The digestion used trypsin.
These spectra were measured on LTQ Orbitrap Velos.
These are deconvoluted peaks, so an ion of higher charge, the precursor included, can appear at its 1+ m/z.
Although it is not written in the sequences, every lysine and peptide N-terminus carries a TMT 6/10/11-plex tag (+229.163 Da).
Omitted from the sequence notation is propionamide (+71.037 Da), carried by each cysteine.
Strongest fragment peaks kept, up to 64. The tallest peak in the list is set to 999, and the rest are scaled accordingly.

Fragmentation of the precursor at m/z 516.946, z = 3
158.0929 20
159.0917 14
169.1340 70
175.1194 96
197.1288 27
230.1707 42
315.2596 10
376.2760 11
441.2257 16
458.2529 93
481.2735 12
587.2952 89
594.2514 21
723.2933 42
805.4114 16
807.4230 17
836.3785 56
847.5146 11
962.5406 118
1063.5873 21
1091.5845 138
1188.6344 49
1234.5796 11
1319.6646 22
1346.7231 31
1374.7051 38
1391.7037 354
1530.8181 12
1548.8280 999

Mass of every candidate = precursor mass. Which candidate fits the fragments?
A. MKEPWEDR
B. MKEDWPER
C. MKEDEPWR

Candidate C, MKEDEPWR.

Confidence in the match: almost certain
Assignments: 1548.83 (prec); 1091.58 (b5); 962.54 (b4); 175.12 (y1); 458.25 (y3); 587.30 (y4); 1188.63 (b6); 230.17 (intact tag); 1374.71 (b7); 1346.72 (a7); 1063.59 (a5); 158.09 (y1-NH3); 441.23 (y3-NH3); 159.09 (immonium W); 847.51 (b3)